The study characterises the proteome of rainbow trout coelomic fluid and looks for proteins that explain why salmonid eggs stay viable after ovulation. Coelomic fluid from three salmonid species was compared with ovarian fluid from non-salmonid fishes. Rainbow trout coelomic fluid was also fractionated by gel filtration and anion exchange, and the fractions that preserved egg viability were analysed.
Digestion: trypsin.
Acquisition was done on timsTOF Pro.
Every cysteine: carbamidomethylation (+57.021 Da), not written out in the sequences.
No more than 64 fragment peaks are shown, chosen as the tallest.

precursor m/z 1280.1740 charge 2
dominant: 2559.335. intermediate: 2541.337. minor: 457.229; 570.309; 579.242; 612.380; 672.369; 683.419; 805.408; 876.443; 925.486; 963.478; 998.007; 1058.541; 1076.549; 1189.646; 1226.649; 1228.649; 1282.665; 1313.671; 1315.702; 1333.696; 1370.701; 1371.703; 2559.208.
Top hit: LLSGFTADASLLGSPPDSFAPLVQR (good, 90%)
Modified residues: none | Formula: C116H183N29O36 | Intensity explained: 81% | Bond coverage: 9 of 24 | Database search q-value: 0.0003 | Protein: Alpha-2-macroglobulin-P-like (LOC113048754, A0A6P6K2G3) | Position in protein: 1338-1362 | Measured neutral mass: 2558.333 Da
Fragment ions:
612.380 → y5
672.369 → b7-H2O
683.419 → y6
805.408 → b8
876.443 → b9
963.478 → b10
1058.541 → b11-H2O
1076.549 → b11
1189.646 → b12
1226.649 → y11
1228.649 → b13-H2O
1313.671 → y12
1315.702 → b14-H2O
1333.696 → b14
1370.701 → y13
1371.703 → y13 isotope
2559.335 → precursor